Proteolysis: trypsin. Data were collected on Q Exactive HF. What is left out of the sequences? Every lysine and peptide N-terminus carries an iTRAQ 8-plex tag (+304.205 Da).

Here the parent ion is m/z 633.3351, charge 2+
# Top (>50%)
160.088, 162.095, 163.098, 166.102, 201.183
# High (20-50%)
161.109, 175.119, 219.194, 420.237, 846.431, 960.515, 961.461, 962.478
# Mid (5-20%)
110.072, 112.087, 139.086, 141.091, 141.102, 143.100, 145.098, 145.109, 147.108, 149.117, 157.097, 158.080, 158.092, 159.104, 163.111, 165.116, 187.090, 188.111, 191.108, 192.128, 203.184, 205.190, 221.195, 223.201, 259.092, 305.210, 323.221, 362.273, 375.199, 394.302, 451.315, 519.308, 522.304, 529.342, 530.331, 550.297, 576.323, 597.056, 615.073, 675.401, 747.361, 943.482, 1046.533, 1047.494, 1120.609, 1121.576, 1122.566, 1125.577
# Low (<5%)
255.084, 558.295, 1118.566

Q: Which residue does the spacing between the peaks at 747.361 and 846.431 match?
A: Between the peaks lies a gap of 99.070, matching valine (V), for which the residue mass is 99.068.

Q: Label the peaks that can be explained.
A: 175.119 [y1] | 420.237 [b1] | 846.431 [y8] | 305.210 [tag ion] | 747.361 [y7] | 375.199 [y3] | 519.308 [b2] | 675.401 [b4] | 112.087 [imm(R-NH3)] | 158.092 [y1-NH3]

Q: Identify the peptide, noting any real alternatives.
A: DVGVSEAER
Posterior probability: 0.99